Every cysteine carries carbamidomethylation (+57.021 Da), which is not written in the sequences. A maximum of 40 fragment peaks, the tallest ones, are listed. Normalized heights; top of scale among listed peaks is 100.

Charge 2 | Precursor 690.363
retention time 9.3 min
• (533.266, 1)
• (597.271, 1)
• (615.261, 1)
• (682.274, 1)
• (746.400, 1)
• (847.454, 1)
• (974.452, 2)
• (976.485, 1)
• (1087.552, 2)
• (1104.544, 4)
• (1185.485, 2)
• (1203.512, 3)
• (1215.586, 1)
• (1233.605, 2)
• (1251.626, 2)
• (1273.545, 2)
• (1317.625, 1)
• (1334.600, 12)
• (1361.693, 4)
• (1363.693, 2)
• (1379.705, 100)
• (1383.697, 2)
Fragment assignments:
ion	m/z
y6	746.400
y7 +T	847.454
y8 +E	976.485
y9 +Q	1104.544
y10 +F	1251.626
b4	533.266
b10	1233.605
b8-H2O	974.452
b9-H2O	1087.552
b10-H2O	1215.586
p	1379.705
Candidates, best first:
1) KFQETEQTIQK, strong
Monoisotopic mass: 1378.7092 Da; Cleavages seen: 6 of 10; From protein: EMILIN-2 (EMILIN2, Q9BXX0); Location: 593-603; Species: Homo sapiens

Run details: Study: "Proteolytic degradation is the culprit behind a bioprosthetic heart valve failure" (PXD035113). The analysed material came from Homo sapiens. Enzymatic digestion was performed using trypsin. The instrument in this experiment was maXis.